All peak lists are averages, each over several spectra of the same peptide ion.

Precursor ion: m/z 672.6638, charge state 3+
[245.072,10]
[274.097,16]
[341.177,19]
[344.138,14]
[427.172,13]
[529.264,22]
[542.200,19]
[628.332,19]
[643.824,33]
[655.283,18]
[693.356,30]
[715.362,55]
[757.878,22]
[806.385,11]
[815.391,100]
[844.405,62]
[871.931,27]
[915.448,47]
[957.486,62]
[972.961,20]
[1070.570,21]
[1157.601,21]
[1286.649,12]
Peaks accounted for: 529.264 = y5, 628.332 = y6, 715.362 = y7, 844.405 = y8, 957.486 = y9, 1070.570 = y10, 1157.601 = y11, 1286.649 = y12, 643.824 = y12²⁺, 693.356 = y13²⁺, 757.878 = y14²⁺, 815.391 = y15²⁺, 871.931 = y16²⁺, 915.448 = y17²⁺, 972.961 = y18²⁺, 274.097 = b3, 806.385 = y15-H2O²⁺, 245.072 = int(DE), 344.138 = int(DEV)
Best match: ADSLDEVESILESVSHGTK 99%
PTMs: none | Matched intensity: 90%

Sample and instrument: The origin of the sample is Zea mays. Precursor fragmentation: CID.